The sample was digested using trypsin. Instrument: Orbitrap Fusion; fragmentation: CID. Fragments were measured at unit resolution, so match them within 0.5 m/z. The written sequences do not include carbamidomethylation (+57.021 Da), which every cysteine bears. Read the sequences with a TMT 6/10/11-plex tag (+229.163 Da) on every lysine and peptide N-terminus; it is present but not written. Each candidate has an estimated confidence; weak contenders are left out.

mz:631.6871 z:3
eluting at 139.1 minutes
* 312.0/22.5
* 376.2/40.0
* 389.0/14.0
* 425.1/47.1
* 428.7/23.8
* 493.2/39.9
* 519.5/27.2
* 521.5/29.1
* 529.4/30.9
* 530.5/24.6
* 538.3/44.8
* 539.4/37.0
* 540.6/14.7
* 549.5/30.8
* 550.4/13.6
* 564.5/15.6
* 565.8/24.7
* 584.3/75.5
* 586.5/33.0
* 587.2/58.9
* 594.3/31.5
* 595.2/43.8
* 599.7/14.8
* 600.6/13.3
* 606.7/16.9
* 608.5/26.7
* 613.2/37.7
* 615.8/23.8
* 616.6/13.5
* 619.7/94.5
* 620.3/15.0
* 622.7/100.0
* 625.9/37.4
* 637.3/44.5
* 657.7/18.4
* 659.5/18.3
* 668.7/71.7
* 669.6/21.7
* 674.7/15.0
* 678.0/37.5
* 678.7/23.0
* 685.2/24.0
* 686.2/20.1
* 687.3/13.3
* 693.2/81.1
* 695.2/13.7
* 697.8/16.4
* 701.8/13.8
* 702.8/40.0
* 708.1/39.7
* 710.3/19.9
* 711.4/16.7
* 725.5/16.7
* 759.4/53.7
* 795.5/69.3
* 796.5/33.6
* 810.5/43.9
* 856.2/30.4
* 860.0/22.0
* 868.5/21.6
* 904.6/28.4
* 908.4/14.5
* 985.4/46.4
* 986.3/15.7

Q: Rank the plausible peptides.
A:
1. GGSYVYELSAVLIHR: almost certain

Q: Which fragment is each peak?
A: 312.0 y2 | 425.1 y3 | 493.2 b7++ | 519.5 y9++ | 538.3 y4 | 594.3 b4 | 625.9 p-H2O+++ | 637.3 y5 | 693.2 b5 | 795.5 y7 | 796.5 y7 isotope | 860.0 b14++ | 908.4 y8 | 985.4 b7 | 986.3 b7 isotope

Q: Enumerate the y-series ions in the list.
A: y2, y3, y4, y5, y7, y8 and y9.

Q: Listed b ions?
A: b4, b5, b7 and b14.